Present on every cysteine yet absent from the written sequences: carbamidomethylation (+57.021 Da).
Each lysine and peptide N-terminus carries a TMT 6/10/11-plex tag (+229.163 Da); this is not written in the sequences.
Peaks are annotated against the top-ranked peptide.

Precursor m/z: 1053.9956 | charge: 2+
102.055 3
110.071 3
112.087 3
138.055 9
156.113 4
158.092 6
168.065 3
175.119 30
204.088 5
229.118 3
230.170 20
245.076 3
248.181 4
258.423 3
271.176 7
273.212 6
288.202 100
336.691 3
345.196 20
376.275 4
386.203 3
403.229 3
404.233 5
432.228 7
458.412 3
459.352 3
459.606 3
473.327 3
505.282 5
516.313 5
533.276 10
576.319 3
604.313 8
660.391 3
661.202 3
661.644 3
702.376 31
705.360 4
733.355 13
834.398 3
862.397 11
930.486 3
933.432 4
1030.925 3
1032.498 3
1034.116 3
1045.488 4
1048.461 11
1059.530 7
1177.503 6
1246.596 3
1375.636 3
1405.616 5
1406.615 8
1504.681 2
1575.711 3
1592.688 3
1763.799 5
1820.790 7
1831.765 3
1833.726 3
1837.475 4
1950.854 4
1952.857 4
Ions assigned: 175.119 y1+ | 288.202 y2+ | 403.229 y3+ | 516.313 y4+ | 702.376 y6+ | 930.486 y8+ | 1059.530 y9+ | 345.196 b1+ | 432.228 b2+ | 533.276 b3+ | 604.313 b4+ | 733.355 b5+ | 862.397 b6+ | 933.432 b7+ | 1048.461 b8+ | 1177.503 b9+ | 1405.616 b11+ | 158.092 y1-NH3+ | 271.176 y2-NH3+ | 386.203 y3-NH3+ | 404.233 a2+ | 505.282 a3+ | 576.319 a4+ | 705.360 a5+ | 834.398 a6+ | 1045.488 precursor-NH3++ | 229.118 int LD | 245.076 int DE | 102.055 Imm-E | 112.087 Imm-R-NH3 | 230.170 tag ion
Proposed peptides:
#1 DSTAEEADELDGEIDLR [near certain]
Modified residues: only the fixed ones | Monoisotopic mass: 2105.9803 Da | Protein's organism: Mus musculus

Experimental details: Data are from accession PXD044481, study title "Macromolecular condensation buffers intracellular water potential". Organism(s): Mus musculus. The sample: material: primary lung fibroblasts; tmt channels: control, hypoosmotic, hyperosmotic, low temperature, high temperature (duplicates) mixed in one run. The protein sample was treated with trypsin for digestion. The measurements used Q Exactive as the mass spectrometer and HCD for fragmentation.